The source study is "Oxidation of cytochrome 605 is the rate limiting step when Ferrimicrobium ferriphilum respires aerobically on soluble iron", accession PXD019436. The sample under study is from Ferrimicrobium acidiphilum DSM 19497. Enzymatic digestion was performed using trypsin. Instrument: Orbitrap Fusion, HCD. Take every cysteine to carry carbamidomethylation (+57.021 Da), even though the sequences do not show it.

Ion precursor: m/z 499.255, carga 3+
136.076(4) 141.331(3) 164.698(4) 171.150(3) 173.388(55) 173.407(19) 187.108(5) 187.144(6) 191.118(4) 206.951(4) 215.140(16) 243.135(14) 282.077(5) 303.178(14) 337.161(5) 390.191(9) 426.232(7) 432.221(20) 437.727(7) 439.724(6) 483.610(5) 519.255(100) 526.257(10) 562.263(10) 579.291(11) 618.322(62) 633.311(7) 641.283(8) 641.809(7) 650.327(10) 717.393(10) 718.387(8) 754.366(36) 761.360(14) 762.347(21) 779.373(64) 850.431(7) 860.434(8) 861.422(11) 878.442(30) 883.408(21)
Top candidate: QHALEAEVVSQ[Deamidated]AGR - firm
PTMs: deamidation on Q11; Calculated mass: 1494.7427 Da; Cleavages seen: 8 of 13; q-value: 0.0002; Protein: Protein translocase subunit SecA (secA, A0A0D8FVV7); Position in protein: 464-477; Order not fixed by the main ion series: Q1-A3, L4-E5, A12-R14
Matched peaks:
* 303.178 = y3
* 432.221 = y4
* 519.255 = y5
* 618.322 = y6
* 717.393 = y7
* 337.161 = b3
* 579.291 = b5
* 650.327 = b6
* 779.373 = b7
* 390.191 = b7(2+)
* 878.442 = b8
* 439.724 = b8(2+)
* 562.263 = b5-17
* 761.360 = b7-18
* 762.347 = b7-17
* 860.434 = b8-18
* 861.422 = b8-17
* 187.108 = int VS
* 215.140 = int LE-28
* 243.135 = int LE